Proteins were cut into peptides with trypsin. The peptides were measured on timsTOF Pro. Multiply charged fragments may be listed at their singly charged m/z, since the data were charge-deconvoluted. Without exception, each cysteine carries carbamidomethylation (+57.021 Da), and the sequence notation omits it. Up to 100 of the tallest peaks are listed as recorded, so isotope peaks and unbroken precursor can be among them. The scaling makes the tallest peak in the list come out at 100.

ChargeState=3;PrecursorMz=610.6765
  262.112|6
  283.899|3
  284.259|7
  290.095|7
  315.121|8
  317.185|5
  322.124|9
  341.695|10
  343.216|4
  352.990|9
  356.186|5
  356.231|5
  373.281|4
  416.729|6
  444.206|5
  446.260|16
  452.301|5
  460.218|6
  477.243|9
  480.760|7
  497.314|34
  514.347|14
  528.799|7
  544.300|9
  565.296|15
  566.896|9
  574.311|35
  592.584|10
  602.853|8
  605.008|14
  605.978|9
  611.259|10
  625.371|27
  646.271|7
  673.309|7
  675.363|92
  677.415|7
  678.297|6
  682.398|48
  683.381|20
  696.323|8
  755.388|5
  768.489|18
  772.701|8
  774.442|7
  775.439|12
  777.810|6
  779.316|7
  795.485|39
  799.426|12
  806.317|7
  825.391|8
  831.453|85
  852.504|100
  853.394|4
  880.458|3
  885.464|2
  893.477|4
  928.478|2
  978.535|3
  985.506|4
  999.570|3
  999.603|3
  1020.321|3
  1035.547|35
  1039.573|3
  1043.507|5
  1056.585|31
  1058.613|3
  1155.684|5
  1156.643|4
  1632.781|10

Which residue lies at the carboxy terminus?
K, that is, lysine.

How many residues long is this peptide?
It has 18 residues.

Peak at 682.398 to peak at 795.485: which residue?
Taking the difference yields 113.087, in agreement with leucine or isoleucine (L/I), residue mass 113.084.

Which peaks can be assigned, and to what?
446.260 = y4, 574.311 = y6 +GA, 675.363 = y7 +T, 774.442 = y8 +V, 831.453 = y9 +G, 978.535 = y10 +F, 1035.547 = y11 +G, 497.314 = b4, 625.371 = b5 +Q, 682.398 = b6 +G, 795.485 = b7 +L, 852.504 = b8 +G, 999.570 = b9 +F, 1056.585 = b10 +G, 528.799 = b10^2, 1155.684 = b11 +V, 480.760 = y10-H2O^2, 1039.573 = b10-NH3, 605.008 = parent-NH3^3

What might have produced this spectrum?
RQVLQGLGFGVTGALDAK
Reliability: secure
Also possible: -

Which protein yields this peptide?
Serine (or cysteine) peptidase inhibitor, clade A (alpha-1 antiproteinase, antitrypsin), member 16 (Serpina16, D3Z660), residues 91 to 108.

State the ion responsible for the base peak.
The ion b8 gives the peak at m/z 852.504; it corresponds to the first 8 residues (RQVLQGLG), charge 1+.

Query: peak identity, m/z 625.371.
m/z 625.371 is identified as b5, representing the first 5 residues (RQVLQ), charge 1+.

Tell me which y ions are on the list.
y4, y6, y7, y8, y9, y10 and y11.